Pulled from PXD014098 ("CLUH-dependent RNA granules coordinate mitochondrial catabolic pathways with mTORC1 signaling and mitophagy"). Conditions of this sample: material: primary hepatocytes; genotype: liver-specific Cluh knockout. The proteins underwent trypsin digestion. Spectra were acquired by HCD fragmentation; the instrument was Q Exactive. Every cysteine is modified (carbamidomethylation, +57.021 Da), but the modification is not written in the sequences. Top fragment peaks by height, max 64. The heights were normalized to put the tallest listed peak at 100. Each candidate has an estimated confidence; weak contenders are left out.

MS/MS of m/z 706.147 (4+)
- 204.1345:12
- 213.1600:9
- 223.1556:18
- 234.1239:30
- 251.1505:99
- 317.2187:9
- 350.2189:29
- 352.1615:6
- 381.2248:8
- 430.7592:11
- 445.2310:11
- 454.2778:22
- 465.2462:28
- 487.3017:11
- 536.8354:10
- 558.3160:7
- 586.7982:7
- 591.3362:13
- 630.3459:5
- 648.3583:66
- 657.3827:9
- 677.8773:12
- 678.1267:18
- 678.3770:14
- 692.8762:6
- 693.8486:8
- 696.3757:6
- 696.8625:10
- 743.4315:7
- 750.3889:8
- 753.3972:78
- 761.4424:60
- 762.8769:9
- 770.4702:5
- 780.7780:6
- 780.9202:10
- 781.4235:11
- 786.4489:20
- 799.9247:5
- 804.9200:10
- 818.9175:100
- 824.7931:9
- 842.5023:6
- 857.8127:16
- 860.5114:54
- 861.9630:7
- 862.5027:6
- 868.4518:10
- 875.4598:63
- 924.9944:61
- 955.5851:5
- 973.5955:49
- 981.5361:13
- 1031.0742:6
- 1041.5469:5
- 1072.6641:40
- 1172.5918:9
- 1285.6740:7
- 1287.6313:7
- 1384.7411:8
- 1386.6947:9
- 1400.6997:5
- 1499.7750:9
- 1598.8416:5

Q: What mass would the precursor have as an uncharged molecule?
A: Result 2820.559 Da; calc: (m/z − 1.00728) × 4.

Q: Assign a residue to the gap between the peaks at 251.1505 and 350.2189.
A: Taking the difference yields 99.0684, in agreement with valine (V), residue mass 99.0684.

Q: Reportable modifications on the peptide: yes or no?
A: No, there is none to report.

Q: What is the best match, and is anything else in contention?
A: LHVDPENFRLLGNMIVIVLGHHLGK
How sure: 99%
Next best: none

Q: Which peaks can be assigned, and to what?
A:
mz,ion
818.9175,b14++
251.1505,b2
753.3972,b13++
648.3583,y6
875.4598,b15++
924.9944,b16++
761.4424,y7
860.5114,y8
973.5955,y9
1072.6641,y10
350.2189,b3
465.2462,b4
454.2778,y4
786.4489,y21+++
223.1556,a2
678.1267,y24++++ 13C
857.8127,y23+++
678.3770,y24++++ 13C2
981.5361,b17++
591.3362,y5
204.1345,y2
677.8773,y24++++
445.2310,internal LGHH
487.3017,y9++
430.7592,y8++
536.8354,y10++
317.2187,y3
213.1600,internal IV
824.7931,y22+++
381.2248,y7++
696.3757,b12++
352.1615,internal HVD
1031.0742,b18++